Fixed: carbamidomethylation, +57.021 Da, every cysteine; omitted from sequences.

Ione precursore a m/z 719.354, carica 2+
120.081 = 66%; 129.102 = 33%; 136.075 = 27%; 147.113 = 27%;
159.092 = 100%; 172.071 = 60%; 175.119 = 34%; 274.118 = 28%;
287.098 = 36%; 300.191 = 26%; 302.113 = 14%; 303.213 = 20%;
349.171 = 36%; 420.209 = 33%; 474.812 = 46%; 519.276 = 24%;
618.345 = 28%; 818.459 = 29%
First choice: NGDWFSIVVASDK (firm, 99%)
Chemical formula: C65H96N16O21 | Monoisotopic mass: 1436.6936 Da | Observed mass: 1436.693 Da | Specificity: one end was not made by the enzyme
Peaks accounted for:
* 120.081 = F immonium
* 129.102 = y1-H2O
* 147.113 = y1
* 159.092 = W immonium
* 172.071 = b2
* 274.118 = internal DW-CO
* 287.098 = b3
* 300.191 = internal SIV
* 302.113 = internal DW
* 349.171 = y3
* 420.209 = y4
* 519.276 = y5
* 618.345 = y6
* 818.459 = y8

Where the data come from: The specimen is from Rattus norvegicus. Sample conditions: method: nanoLC-MS/MS, data-dependent acquisition, label-free. Proteolysis: trypsin.